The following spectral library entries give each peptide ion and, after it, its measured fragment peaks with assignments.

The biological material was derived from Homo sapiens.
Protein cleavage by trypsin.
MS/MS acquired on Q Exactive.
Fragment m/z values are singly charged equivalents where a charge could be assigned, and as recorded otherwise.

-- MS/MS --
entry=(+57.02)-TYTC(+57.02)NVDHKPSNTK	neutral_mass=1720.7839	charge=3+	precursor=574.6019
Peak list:
119.081 (8)
120.080 (3)
129.102 (73) = y1-H2O
130.086 (18) = y1-NH3
131.081 (42) = a1
133.043 (4) = imm. C(cam)
136.076 (30) = imm. Y
141.066 (13)
143.081 (2)
147.113 (25) = y1
148.076 (8)
149.023 (3)
152.548 (2)
158.092 (12)
159.076 (25) = b1
159.763 (4)
175.119 (5)
178.053 (13)
187.071 (24)
192.102 (10)
200.103 (3)
205.097 (2)
210.025 (10)
214.606 (2)
217.082 (3)
221.129 (3)
225.100 (3)
226.118 (5)
230.150 (2) = y2-H2O
233.068 (2)
234.091 (3) = int TC(+57.02)-CO
237.123 (8)
239.152 (2)
240.134 (2)
248.160 (9) = y2
249.123 (40)
250.121 (4)
258.109 (8)
262.085 (16) = int TC(+57.02)
266.160 (9) = int HK
276.133 (5)
277.118 (4)
294.144 (72) = a2
303.666 (10)
321.039 (2)
322.139 (8) = b2
331.160 (4)
362.204 (2) = y3
376.129 (4) = int TC(+57.02)N
381.189 (3) = int DHK
400.183 (4) = int PSNT
406.225 (13) = y7(2+)
408.227 (4)
423.188 (2) = b3
447.207 (3)
466.193 (2)
475.197 (2) = int TC(+57.02)NV
484.732 (2)
489.171 (3)
507.246 (12)
509.276 (3)
528.279 (3) = y5-H2O
546.287 (66) = y5
553.917 (3)
556.235 (5)
568.596 (3) = parent-H2O(3+)
570.294 (11) = y10(2+)
590.222 (4)
606.324 (10)
619.784 (4)
623.602 (2)
636.786 (4)
660.291 (2)
674.381 (11) = y6
691.831 (13) = y12-H2O(2+)
692.322 (12) = y12-NH3(2+)
727.278 (3)
773.362 (7) = y13-H2O(2+)
803.415 (12)
811.439 (12) = y7
855.375 (15)
926.467 (5) = y8
1025.566 (3)
1241.374 (3)
1281.595 (8) = y11-H2O
1299.610 (29) = y11
1400.657 (100) = y12
1563.718 (26) = y13
Conf.: 85%